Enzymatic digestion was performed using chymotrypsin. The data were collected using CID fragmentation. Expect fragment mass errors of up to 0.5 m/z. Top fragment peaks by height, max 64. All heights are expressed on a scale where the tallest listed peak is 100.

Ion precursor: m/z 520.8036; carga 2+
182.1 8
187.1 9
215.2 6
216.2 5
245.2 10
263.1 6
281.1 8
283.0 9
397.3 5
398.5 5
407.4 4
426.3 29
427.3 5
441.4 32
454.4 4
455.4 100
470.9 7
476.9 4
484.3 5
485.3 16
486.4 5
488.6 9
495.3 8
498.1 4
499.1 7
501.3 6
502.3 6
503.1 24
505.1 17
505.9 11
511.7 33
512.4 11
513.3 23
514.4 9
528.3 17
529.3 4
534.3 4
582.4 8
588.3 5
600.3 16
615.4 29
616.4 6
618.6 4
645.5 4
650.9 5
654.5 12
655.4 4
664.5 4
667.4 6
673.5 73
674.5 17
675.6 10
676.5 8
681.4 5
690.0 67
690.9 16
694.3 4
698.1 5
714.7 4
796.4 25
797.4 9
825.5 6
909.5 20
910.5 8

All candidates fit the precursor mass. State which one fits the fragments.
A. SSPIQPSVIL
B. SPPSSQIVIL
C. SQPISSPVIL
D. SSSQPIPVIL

Candidate C. Matched b and y ions per candidate: 5 for A, 3 for B, 11 for C and 6 for D.

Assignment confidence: very high
Assigned peaks: p-H2O++ 511.7, y4 441.4, b4 426.3, y6 615.4, b8 796.4, b5 513.3, b9 909.5, y5 528.3, a5 485.3, b6 600.3, y2 245.2, b5 13C 514.4, b8 13C 797.4, b9 13C 910.5, b6-H2O 582.4, b5-H2O 495.3, y8 825.5, y6 13C 616.4, b4 13C 427.3, y5 13C 529.3